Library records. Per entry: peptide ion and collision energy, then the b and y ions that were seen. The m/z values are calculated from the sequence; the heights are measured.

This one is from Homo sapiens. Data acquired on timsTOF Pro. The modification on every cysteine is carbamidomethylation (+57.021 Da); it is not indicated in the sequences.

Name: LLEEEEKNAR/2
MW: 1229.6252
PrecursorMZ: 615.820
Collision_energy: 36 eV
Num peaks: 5
617.337 38 y5
746.379 18 y6
875.422 100 y7
1004.464 18 y8
1117.548 40 y9

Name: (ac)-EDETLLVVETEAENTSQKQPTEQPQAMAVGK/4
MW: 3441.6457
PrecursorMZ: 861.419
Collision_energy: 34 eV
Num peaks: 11
303.203 62 y3
465.247 77 y9²⁺
529.769 100 y10²⁺
692.848 22 y13²⁺
929.487 38 y9
941.483 55 b8
1029.989 81 b18²⁺
1058.530 34 y10
1136.547 51 y21²⁺
1193.069 59 b21²⁺
1384.689 23 y13

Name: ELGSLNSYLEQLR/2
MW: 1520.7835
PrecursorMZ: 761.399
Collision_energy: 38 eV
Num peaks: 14
243.134 30 b2
288.203 55 y2
387.187 46 b4
416.262 47 y3
500.271 44 b5
545.304 51 y4
658.388 100 y5
821.452 89 y6
864.410 23 b8
908.484 43 y7
1022.527 47 y8
1135.611 43 y9
1222.643 39 y10
1279.664 58 y11

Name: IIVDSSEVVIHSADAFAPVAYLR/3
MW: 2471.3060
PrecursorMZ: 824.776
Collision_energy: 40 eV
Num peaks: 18
359.716 74 y6²⁺
621.372 60 y5
709.365 100 y13²⁺
718.425 30 y6
789.462 48 y7
815.441 56 y15²⁺
842.433 39 b16²⁺
936.530 31 y8
942.514 51 b9
1016.529 65 y19²⁺
1055.598 31 b10
1074.042 37 y20²⁺
1122.594 49 y10
1123.576 76 y21²⁺
1193.631 8 y11
1280.663 13 y12
1417.722 32 y13
1530.806 66 y14

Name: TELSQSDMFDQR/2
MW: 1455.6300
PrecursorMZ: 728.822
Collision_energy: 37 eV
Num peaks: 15
231.098 54 b2
303.178 65 y2
344.182 29 b3
418.204 64 y3
431.214 42 b4
559.272 22 b5
565.273 68 y4
646.304 26 b6
696.313 33 y5
761.331 23 b7
811.340 44 y6
898.372 100 y7
1026.431 31 y8
1113.463 70 y9
1226.547 26 y10

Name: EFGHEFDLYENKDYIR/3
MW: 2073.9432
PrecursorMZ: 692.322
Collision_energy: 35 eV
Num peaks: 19
288.203 65 y2
347.698 100 y5²⁺
451.266 49 y3
471.199 44 b4
550.772 63 y8²⁺
566.293 62 y4
607.314 44 y9²⁺
664.828 51 y10²⁺
694.388 35 y5
738.362 38 y11²⁺
802.883 67 y12²⁺
808.431 26 y6
862.337 33 b7
899.923 65 y14²⁺
937.474 73 y7
973.458 51 y15²⁺
975.421 58 b8
1100.537 22 y8
1267.527 25 b10

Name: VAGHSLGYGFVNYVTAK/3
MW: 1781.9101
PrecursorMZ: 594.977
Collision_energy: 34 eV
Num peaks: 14
319.198 100 y3
418.266 78 y4
565.309 95 b6
581.329 89 y5
622.331 89 b7
695.372 72 y6
785.394 81 b8
794.441 67 y7
842.416 86 b9
842.428 49 y16²⁺
941.509 15 y8
989.484 49 b10
998.531 69 y9
1218.615 83 y11

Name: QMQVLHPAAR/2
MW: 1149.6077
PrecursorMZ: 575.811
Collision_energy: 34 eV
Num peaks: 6
388.165 52 b3
414.246 34 y4
551.305 100 y5
664.389 66 y6
763.457 25 y7
891.516 59 y8

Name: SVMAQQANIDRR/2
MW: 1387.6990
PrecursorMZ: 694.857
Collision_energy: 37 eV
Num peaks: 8
331.220 100 y2
645.302 64 b6
673.374 92 y5
716.340 39 b7
744.411 23 y6
830.383 79 b8
872.470 41 y7
1058.494 60 b10

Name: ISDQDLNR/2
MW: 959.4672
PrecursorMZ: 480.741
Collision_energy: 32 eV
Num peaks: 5
402.246 71 y3
517.273 72 y4
645.331 49 y5
760.358 100 y6
847.390 83 y7

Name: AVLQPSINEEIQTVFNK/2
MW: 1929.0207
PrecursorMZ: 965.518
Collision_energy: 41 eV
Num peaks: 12
261.156 54 y2
284.197 82 b3
408.224 88 y3
412.255 100 b4
507.293 74 y4
736.399 53 y6
952.510 50 b9
978.525 38 y8
1107.568 86 y9
1322.695 49 b12
1421.727 39 y12
1518.780 10 y13

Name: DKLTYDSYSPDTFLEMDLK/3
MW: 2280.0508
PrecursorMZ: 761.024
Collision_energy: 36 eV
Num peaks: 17
375.224 81 y3
506.264 73 y4
604.797 62 y10²⁺
621.324 70 b5
635.307 57 y5
648.313 63 y11²⁺
736.351 66 b6
748.391 44 y6
823.383 75 b7
895.459 65 y7
986.447 36 b8
996.507 47 y8
1073.479 100 b9
1111.534 75 y9
1208.587 22 y10
1285.558 9 b11
1295.619 25 y11

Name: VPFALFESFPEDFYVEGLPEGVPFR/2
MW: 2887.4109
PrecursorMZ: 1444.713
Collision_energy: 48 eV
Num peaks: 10
419.240 58 y3
518.309 44 y4
528.318 58 b5
675.386 66 b6
801.425 100 y7
804.429 45 b7
891.461 62 b8
914.509 50 y8
971.531 54 y9
1038.530 66 b9

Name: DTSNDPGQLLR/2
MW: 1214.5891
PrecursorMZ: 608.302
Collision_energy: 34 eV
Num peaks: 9
401.287 24 y3
418.157 22 b4
533.184 34 b5
586.367 17 y5
683.420 100 y6
798.447 20 y7
912.490 22 y8
999.522 12 y9
1041.485 10 b10